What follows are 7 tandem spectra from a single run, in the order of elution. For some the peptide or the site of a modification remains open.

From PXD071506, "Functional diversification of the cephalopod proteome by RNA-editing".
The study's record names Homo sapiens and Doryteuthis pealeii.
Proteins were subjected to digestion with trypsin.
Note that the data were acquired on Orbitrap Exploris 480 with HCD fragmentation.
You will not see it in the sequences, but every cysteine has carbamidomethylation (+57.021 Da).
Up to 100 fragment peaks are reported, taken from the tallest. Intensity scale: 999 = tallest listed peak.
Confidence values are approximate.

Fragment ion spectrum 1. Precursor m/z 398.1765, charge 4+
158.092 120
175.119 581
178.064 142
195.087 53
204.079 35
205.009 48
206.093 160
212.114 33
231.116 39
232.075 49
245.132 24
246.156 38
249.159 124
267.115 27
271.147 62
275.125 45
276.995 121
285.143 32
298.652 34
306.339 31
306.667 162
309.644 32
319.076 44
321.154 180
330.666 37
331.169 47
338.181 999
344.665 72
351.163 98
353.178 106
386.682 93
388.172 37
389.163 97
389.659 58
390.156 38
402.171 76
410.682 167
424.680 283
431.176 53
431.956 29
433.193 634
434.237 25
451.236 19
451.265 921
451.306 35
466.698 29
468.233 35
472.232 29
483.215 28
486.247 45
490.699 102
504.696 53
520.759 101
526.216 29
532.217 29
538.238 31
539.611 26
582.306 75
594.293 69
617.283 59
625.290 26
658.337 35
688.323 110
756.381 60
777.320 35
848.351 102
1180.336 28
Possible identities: {"HGKYMACCMLYR": "99%"}
Fragment annotation: y1 at 175.119; y2 at 338.181; y3 at 451.265; y4 at 582.306; b2 at 195.087; b4 at 486.247; b5 at 617.283; b6 at 688.323; b6^2 at 344.665; b7 at 848.351; b7^2 at 424.680; b8^2 at 504.696; y1-NH3 at 158.092; y2-NH3 at 321.154; y3-NH3 at 434.237; b4-H2O at 468.233; int. AC-CO at 204.079; int. AC at 232.075; int. ML at 245.132

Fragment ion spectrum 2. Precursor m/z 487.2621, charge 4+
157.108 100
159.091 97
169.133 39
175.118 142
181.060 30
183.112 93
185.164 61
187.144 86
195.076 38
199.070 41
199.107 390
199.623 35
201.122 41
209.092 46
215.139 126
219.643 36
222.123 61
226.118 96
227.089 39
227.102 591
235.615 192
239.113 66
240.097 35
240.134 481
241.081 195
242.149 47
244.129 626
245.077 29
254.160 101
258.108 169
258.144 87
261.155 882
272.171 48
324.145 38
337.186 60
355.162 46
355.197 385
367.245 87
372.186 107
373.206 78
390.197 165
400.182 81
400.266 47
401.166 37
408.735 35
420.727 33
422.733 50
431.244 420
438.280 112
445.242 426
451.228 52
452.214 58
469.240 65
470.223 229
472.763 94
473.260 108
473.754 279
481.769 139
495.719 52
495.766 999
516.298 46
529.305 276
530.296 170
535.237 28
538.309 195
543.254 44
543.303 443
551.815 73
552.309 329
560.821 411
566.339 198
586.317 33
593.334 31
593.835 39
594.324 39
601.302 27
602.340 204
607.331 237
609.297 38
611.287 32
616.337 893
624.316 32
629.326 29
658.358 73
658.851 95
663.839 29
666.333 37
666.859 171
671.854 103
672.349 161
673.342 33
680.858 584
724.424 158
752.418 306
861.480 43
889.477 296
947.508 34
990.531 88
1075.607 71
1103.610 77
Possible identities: {"RPIAQWHTLQEVPEKN": "99%"}
Fragment annotation: y2 at 261.155; y3 at 390.197; y4^2 at 244.129; y5 at 586.317; b2 at 254.160; b3 at 367.245; b4 at 438.280; b4^2 at 219.643; b5 at 566.339; b6 at 752.418; b7 at 889.477; b7^2 at 445.242; b8 at 990.531; b8^2 at 495.766; b9 at 1103.610; b9^2 at 552.309; b10^2 at 616.337; b11^2 at 680.858; y3-H2O at 372.186; y4-H2O at 469.240; y4-NH3 at 470.223; y4-NH3^2 at 235.615; b3-H2O^2 at 175.118; b9-H2O^2 at 543.303; b10-H2O^2 at 607.331; b11-H2O^2 at 671.854; b11-NH3^2 at 672.349; a6 at 724.424; a7 at 861.480; a9 at 1075.607; int. TL-CO at 187.144; int. PE-CO at 199.107; int. PE-H2O at 209.092; int. TL at 215.139; int. PE at 227.102; int. HT at 239.113; int. QE-H2O at 240.097; int. EK-H2O at 240.134; int. LQ at 242.149; int. QE at 258.108; int. EK at 258.144; int. WH at 324.145; int. PEK-H2O at 337.186; int. PEK at 355.197; Imm-W at 159.091

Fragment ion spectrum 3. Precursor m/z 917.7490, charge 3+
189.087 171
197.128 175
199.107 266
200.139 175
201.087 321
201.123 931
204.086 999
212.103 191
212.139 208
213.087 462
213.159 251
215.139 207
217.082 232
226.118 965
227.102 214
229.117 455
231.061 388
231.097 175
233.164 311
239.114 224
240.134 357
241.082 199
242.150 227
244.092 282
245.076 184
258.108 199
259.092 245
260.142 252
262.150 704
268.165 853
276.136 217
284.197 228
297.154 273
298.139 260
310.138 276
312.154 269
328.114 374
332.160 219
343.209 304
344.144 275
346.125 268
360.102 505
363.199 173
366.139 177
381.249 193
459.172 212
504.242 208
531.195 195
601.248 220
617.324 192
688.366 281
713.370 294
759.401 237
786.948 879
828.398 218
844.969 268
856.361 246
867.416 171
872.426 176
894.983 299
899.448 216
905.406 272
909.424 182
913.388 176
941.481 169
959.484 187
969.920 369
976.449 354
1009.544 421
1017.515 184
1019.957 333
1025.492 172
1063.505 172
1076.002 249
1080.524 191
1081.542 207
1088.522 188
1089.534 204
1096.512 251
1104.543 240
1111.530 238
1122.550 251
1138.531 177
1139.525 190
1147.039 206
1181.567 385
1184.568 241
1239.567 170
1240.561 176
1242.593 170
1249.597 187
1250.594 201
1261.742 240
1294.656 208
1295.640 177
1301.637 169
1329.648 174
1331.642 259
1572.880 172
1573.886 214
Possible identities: {"DDEVAALVIDNGSGMCKAGFAGDDAPR": "90%"}
Fragment annotation: y3 at 343.209; y9 at 905.406; y10 at 976.449; y11 at 1104.543; y18^2 at 913.388; y19^2 at 969.920; y21^2 at 1076.002; y22^2 at 1111.530; y23^2 at 1147.039; b2 at 231.061; b3 at 360.102; b4 at 459.172; b6 at 601.248; b11-NH3 at 1138.531; b11-NH3 M+1 at 1139.525

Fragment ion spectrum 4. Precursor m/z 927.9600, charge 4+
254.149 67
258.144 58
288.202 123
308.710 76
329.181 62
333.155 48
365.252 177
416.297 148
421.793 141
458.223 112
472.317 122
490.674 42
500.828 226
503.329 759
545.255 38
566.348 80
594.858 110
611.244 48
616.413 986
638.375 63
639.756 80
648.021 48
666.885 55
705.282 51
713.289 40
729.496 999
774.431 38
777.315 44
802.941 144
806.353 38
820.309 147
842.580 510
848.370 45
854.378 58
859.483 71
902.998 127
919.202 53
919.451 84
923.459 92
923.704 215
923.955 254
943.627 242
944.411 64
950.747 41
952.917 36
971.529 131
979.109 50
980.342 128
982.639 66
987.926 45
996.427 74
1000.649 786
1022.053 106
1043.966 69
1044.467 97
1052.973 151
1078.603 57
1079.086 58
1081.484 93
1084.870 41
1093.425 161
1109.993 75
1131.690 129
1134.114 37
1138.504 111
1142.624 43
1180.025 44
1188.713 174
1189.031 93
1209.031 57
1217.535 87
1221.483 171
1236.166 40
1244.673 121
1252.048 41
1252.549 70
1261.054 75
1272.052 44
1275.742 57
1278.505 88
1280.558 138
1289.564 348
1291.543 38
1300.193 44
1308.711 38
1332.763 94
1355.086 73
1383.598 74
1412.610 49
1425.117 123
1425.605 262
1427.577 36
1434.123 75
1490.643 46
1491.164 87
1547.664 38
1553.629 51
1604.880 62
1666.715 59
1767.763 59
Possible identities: {"KEAESCDCLQGFQLTHSLGGGTGSGMGTLLISKIR": "80%", "KEAESCDCLQGFQLTHSLGGGTGSGMGTLLLSKIR": "20%"}
Fragment annotation, taking the likeliest candidate: y2 at 288.202; y3 at 416.297; y4 at 503.329; y5 at 616.413; y5^2 at 308.710; y6 at 729.496; y6^2 at 365.252; y7 at 842.580; y7^2 at 421.793; y8 at 943.627; y8^2 at 472.317; y9 at 1000.649; y9^2 at 500.828; y10 at 1131.690; y10^2 at 566.348; y11 at 1188.713; y11^2 at 594.858; y12 at 1275.742; y12^2 at 638.375; y13 at 1332.763; y13^2 at 666.885; y16^2 at 774.431; y17 at 1604.880; y17^2 at 802.941; y18^2 at 859.483; y19^2 at 902.998; y20^2 at 971.529; y20^3 at 648.021; y21^2 at 1022.053; y22^2 at 1078.603; y23^2 at 1142.624; y25^2 at 1244.673; b2 at 258.144; b3 at 329.181; b4 at 458.223; b5 at 545.255; b6 at 705.282; b7 at 820.309; b8 at 980.342; b8^2 at 490.674; b9 at 1093.425; b10 at 1221.483; b10^2 at 611.244; b11 at 1278.505; b11^2 at 639.756; b12^2 at 713.289; b13 at 1553.629; b13^2 at 777.315; b14 at 1666.715; b15 at 1767.763; b16^2 at 952.917; b17^2 at 996.427; b18^2 at 1052.973; b19^2 at 1081.484; b20^2 at 1109.993; b21^2 at 1138.504; b22^2 at 1189.031; b23^2 at 1217.535; b24^2 at 1261.054; b25^2 at 1289.564; b26^2 at 1355.086; b27^2 at 1383.598; b28^2 at 1434.123; y9-H2O at 982.639; y23-NH3^2 at 1134.114; y26-NH3^2 at 1300.193; b17-NH3^2 at 987.926; b18-H2O^2 at 1043.966; b18-NH3^2 at 1044.467; b22-H2O^2 at 1180.025; b23-NH3^2 at 1209.031; b24-H2O^2 at 1252.048; b24-NH3^2 at 1252.549; b25-H2O^2 at 1280.558; b28-H2O^2 at 1425.117; prec-H2O^4 at 923.459; prec-NH3^4 at 923.704; int. QGF at 333.155; prec-NH3^4 M+1 at 923.955

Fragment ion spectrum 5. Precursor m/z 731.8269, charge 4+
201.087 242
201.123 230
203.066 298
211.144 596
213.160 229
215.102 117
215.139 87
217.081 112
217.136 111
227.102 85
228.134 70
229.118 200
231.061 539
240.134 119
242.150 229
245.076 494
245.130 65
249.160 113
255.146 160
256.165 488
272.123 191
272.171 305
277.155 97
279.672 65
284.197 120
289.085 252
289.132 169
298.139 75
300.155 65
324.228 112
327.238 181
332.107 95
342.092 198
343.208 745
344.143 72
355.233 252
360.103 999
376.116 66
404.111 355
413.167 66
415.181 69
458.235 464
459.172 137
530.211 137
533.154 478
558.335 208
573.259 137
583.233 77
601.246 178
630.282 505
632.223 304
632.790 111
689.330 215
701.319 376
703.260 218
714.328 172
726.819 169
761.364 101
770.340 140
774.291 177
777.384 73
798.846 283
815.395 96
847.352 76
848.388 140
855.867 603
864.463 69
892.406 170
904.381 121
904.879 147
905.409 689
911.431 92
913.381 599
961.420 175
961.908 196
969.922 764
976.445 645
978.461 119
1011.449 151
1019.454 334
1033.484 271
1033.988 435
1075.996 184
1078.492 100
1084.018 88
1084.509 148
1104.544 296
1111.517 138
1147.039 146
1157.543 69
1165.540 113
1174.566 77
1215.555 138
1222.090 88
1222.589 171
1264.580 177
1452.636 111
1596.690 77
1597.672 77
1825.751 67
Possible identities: {"(ac)-MDDEVAALVIDNGSGMCKAGFAGDDAPR": "99%"}
Fragment annotation: y2 at 272.171; y3 at 343.208; y4 at 458.235; y5 at 573.259; y6 at 630.282; y7 at 701.319; y8 at 848.388; y9 at 905.409; y10 at 976.445; y11 at 1104.544; y12 at 1264.580; y12^2 at 632.790; y14 at 1452.636; y14^2 at 726.819; y15^2 at 770.340; y16 at 1596.690; y16^2 at 798.846; y17^2 at 855.867; y18 at 1825.751; y18^2 at 913.381; y19^2 at 969.922; y20^2 at 1019.454; y21^2 at 1075.996; y22^2 at 1111.517; y23^2 at 1147.039; b2 at 289.085; b3 at 404.111; b4 at 533.154; b5 at 632.223; b6 at 703.260; b7 at 774.291; y2-NH3 at 255.146; y17-NH3^2 at 847.352; y18-H2O^2 at 904.381; a3 at 376.116; int. EV-CO at 201.123; int. DD-CO at 203.066; int. LV at 213.160; int. DE-CO at 217.081; int. EV at 229.118; int. DD at 231.061; int. VAA at 242.150; int. DE at 245.076; int. AAL at 256.165; int. ALV at 284.197; int. CK at 289.132; int. EVA at 300.155; int. DDE-H2O at 342.092; int. DEV at 344.143; int. VAAL at 355.233; int. DDE at 360.103; int. DEVA at 415.181; int. DDEV at 459.172; y18-H2O^2 M+1 at 904.879

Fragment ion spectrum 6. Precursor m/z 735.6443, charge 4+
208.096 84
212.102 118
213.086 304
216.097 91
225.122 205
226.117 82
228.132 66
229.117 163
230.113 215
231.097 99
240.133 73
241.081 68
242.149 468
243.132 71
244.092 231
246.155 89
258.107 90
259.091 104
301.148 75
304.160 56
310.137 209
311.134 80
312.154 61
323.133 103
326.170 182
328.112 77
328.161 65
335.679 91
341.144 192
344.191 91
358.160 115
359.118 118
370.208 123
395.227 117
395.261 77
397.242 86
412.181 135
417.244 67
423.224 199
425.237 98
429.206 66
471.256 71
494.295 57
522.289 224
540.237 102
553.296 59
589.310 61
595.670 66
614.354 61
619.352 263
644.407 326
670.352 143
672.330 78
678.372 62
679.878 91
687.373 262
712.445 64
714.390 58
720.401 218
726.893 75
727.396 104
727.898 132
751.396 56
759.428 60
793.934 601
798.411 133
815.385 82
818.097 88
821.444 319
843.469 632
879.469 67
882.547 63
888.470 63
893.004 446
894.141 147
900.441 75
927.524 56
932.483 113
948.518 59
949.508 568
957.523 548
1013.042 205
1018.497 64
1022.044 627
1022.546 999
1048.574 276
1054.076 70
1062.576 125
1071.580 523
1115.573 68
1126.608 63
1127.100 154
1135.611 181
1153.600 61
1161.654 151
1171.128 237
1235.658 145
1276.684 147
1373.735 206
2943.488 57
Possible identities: {"LQQTQAQVEEVVDIMRVNVDKVLER": "99%"}
Fragment annotation: y2 at 304.160; y3 at 417.244; y5 at 644.407; y6 at 759.428; y10^2 at 614.354; y11^2 at 679.878; y13^2 at 793.934; y14^2 at 843.469; y15^2 at 893.004; y15^3 at 595.670; y16^2 at 957.523; y17^2 at 1022.044; y18^2 at 1071.580; y19^2 at 1135.611; y20^2 at 1171.128; b2 at 242.149; b3 at 370.208; b4 at 471.256; b6 at 670.352; b7 at 798.411; b23^3 at 879.469; y16-H2O^2 at 948.518; y17-H2O^2 at 1013.042; y18-H2O^2 at 1062.576; y19-H2O^2 at 1126.608; y19-NH3^2 at 1127.100; y22-H2O^2 at 1276.684; b2-NH3 at 225.122; int. QT-H2O at 212.102; int. QV at 228.132; int. VE at 229.117; int. QT at 230.113; int. EE-CO at 231.097; int. EE-H2O at 241.081; int. LE at 243.132; int. EE at 259.091; int. TQA at 301.148; int. QAQ at 328.161; int. VEE at 358.160; int. QTQA at 429.206; y17^2 M+1 at 1022.546

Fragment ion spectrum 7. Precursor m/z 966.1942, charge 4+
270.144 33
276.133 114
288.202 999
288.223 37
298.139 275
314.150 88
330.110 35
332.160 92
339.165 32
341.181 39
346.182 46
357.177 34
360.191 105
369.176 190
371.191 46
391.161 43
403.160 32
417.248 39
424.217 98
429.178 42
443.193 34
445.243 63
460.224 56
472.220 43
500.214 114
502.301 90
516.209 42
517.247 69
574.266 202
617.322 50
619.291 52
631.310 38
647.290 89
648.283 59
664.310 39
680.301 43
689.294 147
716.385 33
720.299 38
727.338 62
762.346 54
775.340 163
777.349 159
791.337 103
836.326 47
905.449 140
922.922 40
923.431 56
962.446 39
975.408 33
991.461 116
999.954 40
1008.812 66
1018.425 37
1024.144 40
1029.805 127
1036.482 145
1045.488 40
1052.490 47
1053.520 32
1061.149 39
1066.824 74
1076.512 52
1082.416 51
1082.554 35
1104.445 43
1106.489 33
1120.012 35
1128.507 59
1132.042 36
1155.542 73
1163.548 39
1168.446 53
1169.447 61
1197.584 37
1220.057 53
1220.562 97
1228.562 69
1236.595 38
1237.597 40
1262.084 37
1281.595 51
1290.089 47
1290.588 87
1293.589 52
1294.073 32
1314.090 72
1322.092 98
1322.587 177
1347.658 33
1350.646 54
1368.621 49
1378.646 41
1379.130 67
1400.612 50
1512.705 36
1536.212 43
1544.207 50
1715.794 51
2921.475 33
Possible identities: {"APEAMFQPSFLGM(ox)ESAGIHETTYNSIMKCDVDIR": "99%"}
Fragment annotation: y2 at 288.202; y4 at 502.301; y5 at 617.322; y6 at 777.349; y7 at 905.449; y8 at 1036.482; y10 at 1236.595; y11 at 1350.646; y14 at 1715.794; y15^2 at 922.922; y16^2 at 991.461; y18^2 at 1076.512; y20^2 at 1155.542; y21^2 at 1220.057; y22^2 at 1293.589; y23^2 at 1322.092; y24^2 at 1378.646; y27^2 at 1544.207; y27^3 at 1029.805; b3 at 298.139; b4 at 369.176; b5 at 500.214; b6 at 647.290; b7 at 775.340; b10 at 1106.489; y23-CH4SO^2 at 1290.089; a3 at 270.144; a4 at 341.181; a5 at 472.220; a6 at 619.291; int. FQ at 276.133; int. PSF-H2O at 314.150; int. PSF at 332.160; int. PEAM at 429.178; int. PSFL at 445.243; y15^2 M+1 at 923.431; y21^2 M+1 at 1220.562; y10 M+1 at 1237.597; y23-CH4SO^2 M+1 at 1290.588; y23^2 M+1 at 1322.587